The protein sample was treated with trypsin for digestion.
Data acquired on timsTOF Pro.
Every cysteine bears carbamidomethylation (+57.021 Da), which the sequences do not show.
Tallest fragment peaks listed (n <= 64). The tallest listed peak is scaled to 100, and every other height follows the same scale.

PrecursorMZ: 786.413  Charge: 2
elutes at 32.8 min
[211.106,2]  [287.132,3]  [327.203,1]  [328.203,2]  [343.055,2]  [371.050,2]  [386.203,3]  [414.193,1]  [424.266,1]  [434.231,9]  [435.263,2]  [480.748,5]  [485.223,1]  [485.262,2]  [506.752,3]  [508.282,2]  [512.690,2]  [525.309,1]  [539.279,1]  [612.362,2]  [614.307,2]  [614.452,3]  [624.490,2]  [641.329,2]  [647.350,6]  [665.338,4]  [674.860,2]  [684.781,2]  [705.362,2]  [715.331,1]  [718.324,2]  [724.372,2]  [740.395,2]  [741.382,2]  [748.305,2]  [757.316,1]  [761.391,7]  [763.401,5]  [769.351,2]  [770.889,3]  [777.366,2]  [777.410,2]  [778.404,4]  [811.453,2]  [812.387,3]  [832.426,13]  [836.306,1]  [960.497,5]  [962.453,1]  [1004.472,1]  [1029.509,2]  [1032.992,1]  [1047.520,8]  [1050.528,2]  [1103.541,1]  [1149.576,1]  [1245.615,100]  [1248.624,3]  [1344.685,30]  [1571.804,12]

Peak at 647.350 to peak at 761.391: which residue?
The gap is 114.041, which matches asparagine (N), residue mass 114.043.

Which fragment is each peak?
m/z 211.106: b(2)-NH3
m/z 327.203: b(3)
m/z 434.231: y(4)
m/z 480.748: y(9) 2+
m/z 508.282: b(5)-NH3
m/z 525.309: b(5)
m/z 614.307: y(12)-H2O 2+
m/z 647.350: y(6)
m/z 740.395: b(7)
m/z 761.391: y(7)
m/z 777.410: precursor-H2O 2+
m/z 832.426: y(8)
m/z 960.497: y(9)
m/z 1029.509: y(10)-H2O
m/z 1047.520: y(10)
m/z 1245.615: y(12)
m/z 1344.685: y(13)

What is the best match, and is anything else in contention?
LNVPTSQANNVTTGR (0.99)

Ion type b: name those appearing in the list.
b3, b5 and b7.

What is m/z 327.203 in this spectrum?
Ion: b(3). m/z: 327.203. Corresponds to the first 3 residues (LNV), charge 1+.

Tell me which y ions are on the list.
y4, y6, y7, y8, y9, y10, y12 and y13.